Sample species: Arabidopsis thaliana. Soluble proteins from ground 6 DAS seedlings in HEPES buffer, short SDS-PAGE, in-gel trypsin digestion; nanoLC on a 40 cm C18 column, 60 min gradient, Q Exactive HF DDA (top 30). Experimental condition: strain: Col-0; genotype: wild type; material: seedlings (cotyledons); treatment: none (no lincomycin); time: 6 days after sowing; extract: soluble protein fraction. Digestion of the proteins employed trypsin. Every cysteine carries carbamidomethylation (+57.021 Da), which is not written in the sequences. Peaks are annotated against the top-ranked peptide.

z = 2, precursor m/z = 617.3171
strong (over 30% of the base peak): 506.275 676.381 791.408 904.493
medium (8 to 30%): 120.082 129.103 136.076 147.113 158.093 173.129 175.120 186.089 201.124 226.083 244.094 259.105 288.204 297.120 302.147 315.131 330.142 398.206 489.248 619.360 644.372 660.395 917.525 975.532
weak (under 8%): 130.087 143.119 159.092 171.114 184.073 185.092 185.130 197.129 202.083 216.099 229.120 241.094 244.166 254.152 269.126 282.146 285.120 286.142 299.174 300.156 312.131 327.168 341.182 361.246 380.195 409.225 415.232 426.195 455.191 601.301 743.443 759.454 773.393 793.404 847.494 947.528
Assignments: 175.120 y1 +R | 409.225 y3 +SF | 506.275 y4 +P | 619.360 y5 +L | 676.381 y6 +G | 791.408 y7 +D | 904.493 y8 +L | 975.532 y9 +A | 259.105 b3 +GSN | 330.142 b4 +A | 158.093 y1-NH3 | 489.248 y4-NH3 | 773.393 y7-H2O | 241.094 b3-H2O | 312.131 b4-H2O | 302.147 a4 | 143.119 int GL-CO | 171.114 int GL | 184.073 int SN-H2O | 185.092 int PS | 185.130 int AL | 186.089 int NA | 201.124 int LD-CO | 202.083 int SN | 229.120 int LD | 286.142 int LDG | 299.174 int NAL | 300.156 int ALD | 120.082 immonium F
Top hit: GSNALDGLPSFR - 99%
Modified residues: none | Elemental formula: C53H84N16O18 | Precursor mass error: +3.8 ppm | Explained intensity: 71% | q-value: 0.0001